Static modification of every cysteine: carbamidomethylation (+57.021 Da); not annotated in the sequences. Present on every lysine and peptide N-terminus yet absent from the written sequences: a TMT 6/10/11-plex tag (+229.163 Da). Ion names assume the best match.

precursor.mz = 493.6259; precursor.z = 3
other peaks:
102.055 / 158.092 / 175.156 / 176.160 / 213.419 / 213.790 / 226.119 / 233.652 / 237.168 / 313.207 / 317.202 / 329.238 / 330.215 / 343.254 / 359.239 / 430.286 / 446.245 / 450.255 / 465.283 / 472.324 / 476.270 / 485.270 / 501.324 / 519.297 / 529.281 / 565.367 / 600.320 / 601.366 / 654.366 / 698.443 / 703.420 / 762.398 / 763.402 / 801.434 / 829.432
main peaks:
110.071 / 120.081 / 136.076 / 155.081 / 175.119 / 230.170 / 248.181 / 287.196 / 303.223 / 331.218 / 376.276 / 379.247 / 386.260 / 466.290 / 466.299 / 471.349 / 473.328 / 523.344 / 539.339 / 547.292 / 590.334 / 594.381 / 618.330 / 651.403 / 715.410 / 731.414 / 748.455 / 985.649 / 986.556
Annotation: 230.17 -> tag ion; 376.28 -> y1+; 618.33 -> b4+; 651.40 -> y4+; 547.29 -> b3+; 120.08 -> imm(F); 523.34 -> y2+; 590.33 -> a4+; 748.46 -> y5+; 594.38 -> y3+; 731.41 -> b5+; 226.12 -> int(PGA); 446.25 -> b2+; 102.06 -> imm(E); 703.42 -> a5+; 519.30 -> a3+; 600.32 -> b4-H2O+; 317.20 -> b1+; 529.28 -> b3-H2O+
Call: SETALPGAFK - 99%
Modified residues: only the fixed ones
Bond coverage: 9 of 9
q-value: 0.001

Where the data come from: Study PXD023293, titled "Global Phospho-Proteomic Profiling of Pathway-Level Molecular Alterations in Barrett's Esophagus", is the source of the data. The sample derives from Homo sapiens. Conditions of this sample: material: esophageal biopsy; multiplexed: Barrett's esophagus, paired adjacent normal and non-Barrett's control biopsies. The proteins had been digested by trypsin. The mass spectrometer used for acquisition was Q Exactive HF-X. Where isotope peaks gave a fragment's charge, it was converted to its singly charged m/z.